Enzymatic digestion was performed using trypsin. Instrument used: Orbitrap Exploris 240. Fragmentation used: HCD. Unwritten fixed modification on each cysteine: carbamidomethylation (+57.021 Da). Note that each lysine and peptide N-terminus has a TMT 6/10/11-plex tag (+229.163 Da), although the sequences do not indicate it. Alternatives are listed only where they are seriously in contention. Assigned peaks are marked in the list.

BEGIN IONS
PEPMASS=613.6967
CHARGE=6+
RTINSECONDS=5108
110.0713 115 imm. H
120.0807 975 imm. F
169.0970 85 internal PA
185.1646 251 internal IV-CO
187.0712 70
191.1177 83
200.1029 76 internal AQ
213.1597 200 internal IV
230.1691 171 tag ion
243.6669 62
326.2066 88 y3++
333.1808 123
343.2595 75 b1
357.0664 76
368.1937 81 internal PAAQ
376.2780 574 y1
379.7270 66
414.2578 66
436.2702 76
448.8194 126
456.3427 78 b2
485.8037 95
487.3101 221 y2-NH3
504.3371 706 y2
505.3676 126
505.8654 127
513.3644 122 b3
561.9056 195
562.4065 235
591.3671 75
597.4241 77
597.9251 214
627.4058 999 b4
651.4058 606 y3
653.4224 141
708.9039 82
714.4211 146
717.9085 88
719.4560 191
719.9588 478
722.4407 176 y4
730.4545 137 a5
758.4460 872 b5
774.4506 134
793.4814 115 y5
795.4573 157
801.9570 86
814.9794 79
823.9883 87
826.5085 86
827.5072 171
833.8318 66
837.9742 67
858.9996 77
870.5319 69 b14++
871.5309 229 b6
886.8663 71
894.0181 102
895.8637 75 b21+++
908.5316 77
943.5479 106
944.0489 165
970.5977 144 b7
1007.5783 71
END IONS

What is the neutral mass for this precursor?
It comes to 3676.137 Da, via (m/z − 1.00728) × 6.

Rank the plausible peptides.
LLGNMIVIVLGHHLGKDFTPAAQAAFQK - very high

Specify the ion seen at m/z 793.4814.
The signal at m/z 793.4814 is annotated y5: the last 5 residues (AAFQK), charge 1+.

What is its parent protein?
Hemoglobin subunit beta-1 (Hbb-b1, P02088), residues 106 to 133; the same sequence is also encoded elsewhere (other genes: 3).

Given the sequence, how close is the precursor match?
The calculated value is m/z 613.6949, and the resulting error is +2.9 ppm.